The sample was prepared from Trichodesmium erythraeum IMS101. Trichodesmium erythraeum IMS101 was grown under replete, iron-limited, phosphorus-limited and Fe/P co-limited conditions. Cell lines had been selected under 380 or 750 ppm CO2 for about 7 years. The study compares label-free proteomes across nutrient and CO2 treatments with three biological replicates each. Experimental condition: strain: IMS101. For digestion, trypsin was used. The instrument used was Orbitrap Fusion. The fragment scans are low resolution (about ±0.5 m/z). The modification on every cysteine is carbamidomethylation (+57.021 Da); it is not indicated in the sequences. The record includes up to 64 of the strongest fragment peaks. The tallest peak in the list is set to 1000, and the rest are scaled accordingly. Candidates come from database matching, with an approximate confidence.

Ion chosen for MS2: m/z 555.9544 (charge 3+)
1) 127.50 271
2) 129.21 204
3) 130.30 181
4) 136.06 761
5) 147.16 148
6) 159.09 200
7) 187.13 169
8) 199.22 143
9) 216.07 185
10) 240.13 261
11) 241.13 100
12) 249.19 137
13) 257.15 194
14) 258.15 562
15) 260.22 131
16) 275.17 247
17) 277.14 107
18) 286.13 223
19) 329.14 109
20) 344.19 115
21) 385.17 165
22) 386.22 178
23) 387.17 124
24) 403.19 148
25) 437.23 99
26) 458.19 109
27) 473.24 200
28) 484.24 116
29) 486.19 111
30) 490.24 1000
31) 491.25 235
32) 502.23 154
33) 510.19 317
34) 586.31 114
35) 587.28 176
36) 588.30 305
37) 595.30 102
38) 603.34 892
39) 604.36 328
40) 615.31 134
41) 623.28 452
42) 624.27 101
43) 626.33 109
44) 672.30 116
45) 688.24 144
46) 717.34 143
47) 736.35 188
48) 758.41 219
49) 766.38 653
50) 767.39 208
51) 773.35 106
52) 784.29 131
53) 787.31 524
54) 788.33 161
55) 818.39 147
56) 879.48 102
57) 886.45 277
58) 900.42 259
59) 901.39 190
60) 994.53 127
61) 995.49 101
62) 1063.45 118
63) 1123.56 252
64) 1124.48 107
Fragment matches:
136.06  Y immonium
147.16  y1
159.09  W immonium
257.15  y2-18
258.15  a2
275.17  y2
286.13  b2
385.17  y3-18 or b6-18^2
386.22  y3-17
403.19  y3
473.24  y4-17
490.24  y4
491.25  y4 M+1
586.31  y5-17
603.34  y5
604.36  y5 M+1
623.28  b10-18^2
626.33  y10^2
672.30  b5
766.38  y6
767.39  y6 M+1
787.31  b6
788.33  b6 M+1
879.48  y7
900.42  b7
901.39  b7 M+1
994.53  y8
995.49  y8 M+1
1063.45  b8
1123.56  y9
1124.48  y9 M+1
Putative peptide: VWEKEDIYLSQQK
How sure: almost certain, 99%
PTMs: none
Theoretical neutral mass: 1664.8410 Da
Precursor mass error: +0.2 ppm
Matched intensity: 63%
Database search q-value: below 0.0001
Source protein: Methionine--tRNA ligase (metG, Q114L1)
Protein positions: 117-129
Taxon: Trichodesmium erythraeum
Order not fixed by the main ion series: V1-W2